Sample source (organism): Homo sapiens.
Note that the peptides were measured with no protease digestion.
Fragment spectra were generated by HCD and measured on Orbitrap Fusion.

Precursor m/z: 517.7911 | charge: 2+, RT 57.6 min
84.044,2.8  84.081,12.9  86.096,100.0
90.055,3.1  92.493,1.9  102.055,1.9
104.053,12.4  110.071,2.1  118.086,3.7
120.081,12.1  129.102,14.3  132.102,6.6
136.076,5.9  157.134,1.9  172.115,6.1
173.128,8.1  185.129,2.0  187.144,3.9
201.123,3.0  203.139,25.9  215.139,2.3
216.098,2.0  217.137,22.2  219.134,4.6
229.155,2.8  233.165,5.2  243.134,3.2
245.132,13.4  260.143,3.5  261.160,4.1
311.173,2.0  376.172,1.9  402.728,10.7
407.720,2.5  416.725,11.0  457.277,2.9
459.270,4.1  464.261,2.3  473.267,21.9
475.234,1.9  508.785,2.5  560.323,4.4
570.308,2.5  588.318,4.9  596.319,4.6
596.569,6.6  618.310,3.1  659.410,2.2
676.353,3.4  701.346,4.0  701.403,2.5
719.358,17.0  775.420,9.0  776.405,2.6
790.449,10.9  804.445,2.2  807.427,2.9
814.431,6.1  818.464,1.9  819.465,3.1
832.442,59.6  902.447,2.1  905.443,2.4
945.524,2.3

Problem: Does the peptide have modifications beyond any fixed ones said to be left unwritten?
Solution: None to report.

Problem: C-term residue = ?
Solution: A = alanine.

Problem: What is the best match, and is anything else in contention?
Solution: MLMKNTIIA (prob. 0.99)

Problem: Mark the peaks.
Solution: y1+ at 90.055, y2+ at 203.139, y6+ at 659.410, y7+ at 790.449, b2+ at 245.132, b3+ at 376.172, b5+ at 618.310, b6+ at 719.358, b7+ at 832.442, b7++ at 416.725, b8+ at 945.524, b8++ at 473.267, y2-H2O+ at 185.129, b6-H2O+ at 701.346, b7-H2O+ at 814.431, b7-H2O++ at 407.720, b8-H2O++ at 464.261, a2+ at 217.137, a7+ at 804.445, prec-H2O++ at 508.785, int(TI-CO) at 187.144, int(TI) at 215.139, int(NT) at 216.098, int(MK) at 260.143, int(KNTI) at 457.277, int(MKNT) at 475.234, K-NH3 immonium at 84.081, L/I immonium at 86.096, M immonium at 104.053

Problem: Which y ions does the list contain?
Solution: y1, y2, y6 and y7.